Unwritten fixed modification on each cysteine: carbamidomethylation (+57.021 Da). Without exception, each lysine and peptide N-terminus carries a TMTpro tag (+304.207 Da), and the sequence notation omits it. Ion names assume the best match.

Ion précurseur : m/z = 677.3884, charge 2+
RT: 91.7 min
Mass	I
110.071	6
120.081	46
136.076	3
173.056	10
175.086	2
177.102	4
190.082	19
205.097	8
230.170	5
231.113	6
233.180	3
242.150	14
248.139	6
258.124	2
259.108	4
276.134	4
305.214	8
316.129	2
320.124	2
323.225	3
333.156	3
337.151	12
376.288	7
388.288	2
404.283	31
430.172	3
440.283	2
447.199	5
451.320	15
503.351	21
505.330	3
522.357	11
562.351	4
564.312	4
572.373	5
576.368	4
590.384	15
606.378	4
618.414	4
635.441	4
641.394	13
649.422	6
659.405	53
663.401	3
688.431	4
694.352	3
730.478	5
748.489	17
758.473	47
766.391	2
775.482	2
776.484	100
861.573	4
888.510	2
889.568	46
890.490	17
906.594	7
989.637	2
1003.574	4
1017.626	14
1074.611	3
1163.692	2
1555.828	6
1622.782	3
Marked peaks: 776.484 b5 | 659.405 b4-H2O | 758.473 b5-H2O | 889.568 b6 | 120.081 imm F | 404.283 b1 | 503.351 b2 | 190.082 y2 | 748.489 a5 | 590.384 b3 | 1017.626 b7 | 242.150 int LQ | 337.151 y3 | 173.056 y2-NH3 | 205.097 int FG | 305.214 tag ion | 376.288 a1 | 248.139 int QF-CO | 572.373 b3-H2O | 447.199 y4-H2O | 276.134 int QF | 177.102 int FG-CO | 861.573 a6 | 333.156 int QFG | 989.637 a7 | 320.124 y3-NH3
Possible sequences:
1) VVSSVLQFGN - 0.99
Mods: only the fixed ones; Formula: C55[13C]7H101N13[15N]2O18; Monoisotopic mass: 1352.7625 Da; Precursor mass error: -0.2 ppm; Measured neutral mass: 1352.762 Da; Stretches of unproven order: S4-V5, G9-N10

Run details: Taxonomy: Rattus norvegicus. Recorded for this sample: material: hippocampus; time: aged (70 weeks old at start); tmt mix: ethanol gavage and water gavage rats; fraction: 14. Proteins were cut into peptides with trypsin. Instrument | Q Exactive HF.